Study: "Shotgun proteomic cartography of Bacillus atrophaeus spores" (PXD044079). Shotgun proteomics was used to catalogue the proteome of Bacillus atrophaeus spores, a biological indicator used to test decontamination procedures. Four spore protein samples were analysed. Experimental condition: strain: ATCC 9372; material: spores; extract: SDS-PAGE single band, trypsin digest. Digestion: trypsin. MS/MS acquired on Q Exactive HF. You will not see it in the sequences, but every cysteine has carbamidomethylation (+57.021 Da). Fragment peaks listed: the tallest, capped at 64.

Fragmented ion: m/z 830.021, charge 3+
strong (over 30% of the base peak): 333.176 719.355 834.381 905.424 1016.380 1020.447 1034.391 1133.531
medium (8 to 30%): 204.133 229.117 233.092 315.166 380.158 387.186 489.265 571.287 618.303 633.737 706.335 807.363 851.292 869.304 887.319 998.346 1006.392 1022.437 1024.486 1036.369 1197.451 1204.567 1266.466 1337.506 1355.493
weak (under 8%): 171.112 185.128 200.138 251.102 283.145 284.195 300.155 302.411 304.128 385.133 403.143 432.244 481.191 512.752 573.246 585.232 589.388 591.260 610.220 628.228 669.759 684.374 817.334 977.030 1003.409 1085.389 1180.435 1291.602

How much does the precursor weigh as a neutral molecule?
2487.041 Da; that is (m/z − 1.00728) times 3.

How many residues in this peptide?
The peptide has 23 residues.

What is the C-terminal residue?
Lysine, i.e. K.

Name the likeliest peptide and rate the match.
EMTHEDGSFYSALDADTEGVEGK
ID confidence: confident, 99%

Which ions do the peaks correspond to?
[(204.13, "y2+"), (333.18, "y3+"), (432.24, "y4+"), (489.27, "y5+"), (618.30, "y6+"), (719.36, "y7+"), (834.38, "y8+"), (905.42, "y9+"), (1020.45, "y10+"), (1133.53, "y11+"), (1204.57, "y12+"), (1291.60, "y13+"), (887.32, "b8+"), (1034.39, "b9+"), (1197.45, "b10+"), (315.17, "y3-H2O+"), (1003.41, "y10-NH3+"), (481.19, "b4-H2O+"), (610.22, "b5-H2O+"), (869.30, "b8-H2O+"), (1016.38, "b9-H2O+"), (1266.47, "b11-H2O+"), (633.74, "b11-H2O++"), (1337.51, "b12-H2O+"), (233.09, "a2+"), (1006.39, "a9+"), (185.13, "int. AL"), (229.12, "int. LD"), (251.10, "int. YS"), (300.16, "int. ALD"), (387.19, "int. SALD"), (403.14, "int. DADT")]

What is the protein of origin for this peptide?
Spermatogenesis-associated protein 20-like TRX domain-containing protein (BATR1942_18470, A0ABM5M3A2), residues 307 to 329.

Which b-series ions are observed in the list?
b8, b9 and b10.